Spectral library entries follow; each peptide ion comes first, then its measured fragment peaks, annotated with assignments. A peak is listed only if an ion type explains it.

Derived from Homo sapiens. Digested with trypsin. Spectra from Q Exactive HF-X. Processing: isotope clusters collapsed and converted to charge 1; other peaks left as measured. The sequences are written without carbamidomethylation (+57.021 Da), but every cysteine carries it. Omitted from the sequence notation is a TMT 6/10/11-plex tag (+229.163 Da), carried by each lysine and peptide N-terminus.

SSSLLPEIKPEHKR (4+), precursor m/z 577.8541
110.071 6.68 [Imm-H]
158.092 1.83 [y1-NH3]
175.119 15.70 [y1]
230.170 28.42 [whole tag]
317.202 1.73 [b1]
404.234 2.13 [b2]
463.271 1.93 [a3]
473.257 2.80 [b3-H2O]
491.266 18.96 [b3]
586.340 3.18 [b4-H2O]
600.390 1.62 [int(EIK)]
604.350 25.42 [b4]
669.435 5.57 [y3]
697.446 4.60 [int(PEIK)]
717.433 10.87 [b5]
878.504 1.85 [y5-NH3]
895.532 8.87 [y5]
943.529 1.69 [b7]
1252.788 2.89 [y6]
1365.875 10.39 [y7]
1413.875 1.62 [b9]
1494.917 3.20 [y8]
1574.942 23.88 [y9-NH3]
1591.970 60.64 [y9]
1705.054 5.14 [y10]
2308.397 100.00 [precursor]
Confidence: 99%

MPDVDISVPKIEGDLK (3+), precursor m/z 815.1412
185.092 1.91 [int(PD-CO)]
201.123 2.17 [int(IS)]
213.087 7.33 [int(PD)]
230.170 74.37 [whole tag]
312.155 4.04 [int(PDV)]
333.215 28.25 [a1]
361.210 45.51 [b1]
376.276 17.87 [y1]
427.182 18.05 [int(PDVD)]
455.318 2.21 [int(PK)]
489.360 27.91 [y2]
540.267 2.80 [int(PDVDI)]
573.291 20.40 [b3]
627.300 1.90 [int(PDVDIS)]
661.409 9.36 [y4]
672.360 3.36 [b4]
697.444 2.69 [int(PKIE)]
787.387 26.64 [b5]
790.452 9.77 [y5]
869.492 8.40 [int(PKIEGD)]
900.471 5.20 [b6]
903.537 7.56 [y6]
969.490 5.84 [b7-H2O]
987.501 11.19 [b7]
1058.580 2.71 [a8]
1068.560 4.06 [b8-H2O]
1086.571 6.01 [b8]
1357.847 80.47 [y8]
1456.917 8.28 [y9]
1540.884 7.86 [b10]
1543.953 9.76 [y10]
1657.031 14.34 [y11]
1772.059 4.67 [y12]
1871.129 7.53 [y13]
1955.059 11.70 [b14]
2083.207 23.91 [y15]
2443.419 100.00 [precursor]
Confidence: 99%

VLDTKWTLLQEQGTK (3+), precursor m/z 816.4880
101.071 5.06 [Imm-Q]
159.092 6.58 [Imm-W]
230.170 100.00 [whole tag]
301.243 14.37 [a1]
329.238 23.07 [b1]
376.276 38.96 [y1]
442.324 5.65 [b2]
477.324 13.13 [y2]
534.346 28.39 [y3]
557.350 33.85 [b3]
662.404 19.57 [y4]
791.447 18.01 [y5]
902.478 7.01 [y6-NH3]
919.505 18.46 [y6]
1015.657 15.64 [b5]
1032.590 17.97 [y7]
1173.744 13.32 [a6]
1201.735 17.33 [b6]
1246.721 9.70 [y9]
1284.775 10.52 [b7-H2O]
1302.784 43.02 [b7]
1387.874 11.75 [a8]
1397.855 5.90 [b8-H2O]
1415.869 41.50 [b8]
1432.803 4.55 [y10]
1528.953 30.78 [b9]
1657.009 17.79 [b10]
1786.056 11.38 [b11]
1891.108 20.17 [y12]
1914.110 4.15 [b12]
1971.125 4.06 [b13]
2006.130 4.64 [y13]
2119.217 10.77 [y14]
Confidence: 99%

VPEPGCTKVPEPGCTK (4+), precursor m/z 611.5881
133.043 23.38 [Imm-C(cam)]
155.082 20.28 [int(PG)]
199.108 15.36 [int(PE-CO)]
227.102 13.94 [int(PE)]
230.170 96.68 [whole tag]
301.243 17.82 [a1]
315.112 6.41 [int(PGC)]
329.239 43.26 [b1]
376.275 34.38 [y1]
459.313 9.74 [y2-H2O]
477.324 41.97 [y2]
549.795 5.61 [y8-H2O²⁺]
555.335 73.88 [b3]
637.355 14.04 [y3]
691.394 9.11 [b5-H2O]
694.376 27.29 [y4]
705.398 15.77 [b9-NH3²⁺]
709.410 20.61 [b5]
713.910 22.68 [b9²⁺]
737.429 6.75 [y9²⁺]
791.428 100.00 [y5]
1017.523 16.93 [y7]
1327.744 57.71 [b8]
Confidence: 99%